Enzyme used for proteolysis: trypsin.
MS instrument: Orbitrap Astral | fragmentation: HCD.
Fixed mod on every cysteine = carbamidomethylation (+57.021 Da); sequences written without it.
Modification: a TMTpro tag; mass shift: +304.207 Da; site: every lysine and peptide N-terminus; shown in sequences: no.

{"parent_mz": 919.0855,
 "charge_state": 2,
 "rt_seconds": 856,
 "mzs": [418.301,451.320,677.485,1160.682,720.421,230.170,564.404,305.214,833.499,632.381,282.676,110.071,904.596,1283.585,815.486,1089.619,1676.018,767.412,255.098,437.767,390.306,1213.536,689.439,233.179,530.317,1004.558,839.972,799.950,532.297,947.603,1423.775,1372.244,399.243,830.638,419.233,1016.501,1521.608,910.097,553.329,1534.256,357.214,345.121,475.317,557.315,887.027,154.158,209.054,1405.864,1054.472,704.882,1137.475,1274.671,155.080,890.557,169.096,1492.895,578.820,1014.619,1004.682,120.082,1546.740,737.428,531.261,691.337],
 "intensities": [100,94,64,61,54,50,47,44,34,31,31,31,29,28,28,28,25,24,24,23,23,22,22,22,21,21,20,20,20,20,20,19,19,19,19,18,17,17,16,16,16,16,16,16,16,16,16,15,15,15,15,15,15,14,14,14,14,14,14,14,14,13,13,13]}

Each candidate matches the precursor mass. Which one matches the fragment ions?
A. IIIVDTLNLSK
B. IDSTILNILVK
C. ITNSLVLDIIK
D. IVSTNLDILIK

C, peptide ITNSLVLDIIK.

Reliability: 99%
Peak assignments: 305.214 intact tag, 390.306 a1, 418.301 b1, 451.320 y1, 564.404 y2, 677.485 y3, 720.421 b4, 815.486 b5-H2O, 833.499 b5, 910.097 precursor-H2O^2, 1004.682 y6, 1160.682 b8